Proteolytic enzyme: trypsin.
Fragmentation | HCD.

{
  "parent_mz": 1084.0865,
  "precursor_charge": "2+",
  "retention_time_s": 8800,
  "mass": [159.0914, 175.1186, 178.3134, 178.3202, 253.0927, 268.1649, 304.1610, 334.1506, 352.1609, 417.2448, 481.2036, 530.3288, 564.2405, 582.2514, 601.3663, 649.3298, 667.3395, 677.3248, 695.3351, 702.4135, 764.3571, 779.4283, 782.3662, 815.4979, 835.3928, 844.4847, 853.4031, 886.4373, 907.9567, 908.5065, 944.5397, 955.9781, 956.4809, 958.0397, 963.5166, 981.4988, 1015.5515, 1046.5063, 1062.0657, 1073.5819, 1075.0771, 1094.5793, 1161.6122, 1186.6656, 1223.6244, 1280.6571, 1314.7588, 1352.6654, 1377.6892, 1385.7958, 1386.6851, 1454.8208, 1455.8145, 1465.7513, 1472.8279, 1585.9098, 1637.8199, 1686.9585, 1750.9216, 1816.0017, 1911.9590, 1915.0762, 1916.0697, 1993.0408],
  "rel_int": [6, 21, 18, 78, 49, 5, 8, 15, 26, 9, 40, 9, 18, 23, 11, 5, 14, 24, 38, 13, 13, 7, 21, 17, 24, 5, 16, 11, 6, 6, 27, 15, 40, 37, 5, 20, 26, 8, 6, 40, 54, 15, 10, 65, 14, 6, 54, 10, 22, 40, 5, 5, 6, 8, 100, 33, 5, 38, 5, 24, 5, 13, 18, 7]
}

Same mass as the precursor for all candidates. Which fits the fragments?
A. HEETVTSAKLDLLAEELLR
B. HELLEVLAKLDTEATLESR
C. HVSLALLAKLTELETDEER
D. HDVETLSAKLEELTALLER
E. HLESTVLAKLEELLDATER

D, that is, HDVETLSAKLEELTALLER.

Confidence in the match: almost certain, 99%
Identified fragments:
1472.8279 → y13
1186.6656 → y10
1075.0771 → prec-H2O(2+)
1314.7588 → y11
253.0927 → b2
1385.7958 → y12
1073.5819 → y9
481.2036 → b4
1686.9585 → y15
695.3351 → b6
958.0397 → y17(2+)
1585.9098 → y14
944.5397 → y8
352.1609 → b3
1015.5515 → y18(2+)
677.3248 → b6-H2O
1816.0017 → y16
835.3928 → b8-H2O
582.2514 → b5
175.1186 → y1
782.3662 → b7
981.4988 → b9
1916.0697 → y17 13C
564.2405 → b5-H2O
815.4979 → y7
853.4031 → b8
334.1506 → b3-H2O
1094.5793 → b10
667.3395 → a6
1223.6244 → b11
702.4135 → y6
1915.0762 → y17
764.3571 → b7-H2O
601.3663 → y5
1352.6654 → b12
417.2448 → y3
530.3288 → y4
1465.7513 → b13
304.1610 → y2
1993.0408 → b18
908.5065 → y16(2+)
1455.8145 → y13-NH3
1454.8208 → y13-H2O
1750.9216 → b16